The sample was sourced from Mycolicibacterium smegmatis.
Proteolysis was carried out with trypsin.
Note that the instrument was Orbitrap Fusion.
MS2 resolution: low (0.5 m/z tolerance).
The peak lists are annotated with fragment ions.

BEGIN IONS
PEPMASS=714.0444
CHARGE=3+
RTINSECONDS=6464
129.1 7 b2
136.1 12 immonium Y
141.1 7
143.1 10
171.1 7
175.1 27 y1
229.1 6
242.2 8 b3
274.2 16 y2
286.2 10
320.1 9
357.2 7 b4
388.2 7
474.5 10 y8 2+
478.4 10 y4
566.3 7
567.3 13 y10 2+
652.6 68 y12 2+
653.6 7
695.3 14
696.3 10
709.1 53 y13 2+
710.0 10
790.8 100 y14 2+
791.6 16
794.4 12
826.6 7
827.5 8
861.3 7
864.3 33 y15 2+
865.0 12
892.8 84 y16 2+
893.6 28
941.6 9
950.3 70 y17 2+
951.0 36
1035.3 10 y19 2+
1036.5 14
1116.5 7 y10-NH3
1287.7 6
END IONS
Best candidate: AGLDGFYLGLGEALREFGVR - 99%
Modifications: none
Chemical formula: C98H150N26O28
Error: +0.0 ppm
Explained intensity: 67%
Bonds covered: 13 of 19
From protein: Decaprenylphosphoryl-2-keto-beta-D-erythro-pentose reductase (dprE2, A0R610)
Protein positions: 165-184
Measured neutral mass: 2139.111 Da